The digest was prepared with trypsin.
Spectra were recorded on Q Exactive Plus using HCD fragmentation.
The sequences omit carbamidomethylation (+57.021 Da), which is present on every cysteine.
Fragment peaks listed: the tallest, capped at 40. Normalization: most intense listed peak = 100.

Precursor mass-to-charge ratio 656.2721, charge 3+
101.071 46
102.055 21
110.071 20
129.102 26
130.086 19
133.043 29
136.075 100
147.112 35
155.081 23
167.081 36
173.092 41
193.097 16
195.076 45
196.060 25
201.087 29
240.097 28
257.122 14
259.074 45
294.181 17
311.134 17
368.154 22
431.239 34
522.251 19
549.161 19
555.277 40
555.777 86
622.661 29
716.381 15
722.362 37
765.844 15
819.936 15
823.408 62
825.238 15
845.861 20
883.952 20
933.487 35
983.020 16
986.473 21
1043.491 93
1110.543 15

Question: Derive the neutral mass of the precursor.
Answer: 1965.794 Da; that is (m/z − 1.00728) times 3.

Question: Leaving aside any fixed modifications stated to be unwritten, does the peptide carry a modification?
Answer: Modified: yes (oxidation on M2).

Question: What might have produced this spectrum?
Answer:
1. EM[+15.9949]CGTDDVGYTYQHFK, almost certain, 99%

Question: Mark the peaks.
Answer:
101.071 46 immonium Q
102.055 21 a1+
110.071 20 immonium H
129.102 26 y1-H2O+
130.086 19 y1-NH3+
133.043 29 immonium C(cam)
136.075 100 immonium Y
147.112 35 y1+
155.081 23 none
167.081 36 none
173.092 41 none
193.097 16 none
195.076 45 none
196.060 25 none
201.087 29 none
240.097 28 none
257.122 14 none
259.074 45 b2-H2O+
294.181 17 y2+
311.134 17 none
368.154 22 none
431.239 34 y3+
522.251 19 y8++
549.161 19 none
555.277 40 none
555.777 86 none
622.661 29 none
716.381 15 none
722.362 37 y5+
765.844 15 y13++
819.936 15 none
823.408 62 y6+
825.238 15 b7+
845.861 20 y14++
883.952 20 none
933.487 35 none
983.020 16 none
986.473 21 y7+
1043.491 93 y8+
1110.543 15 none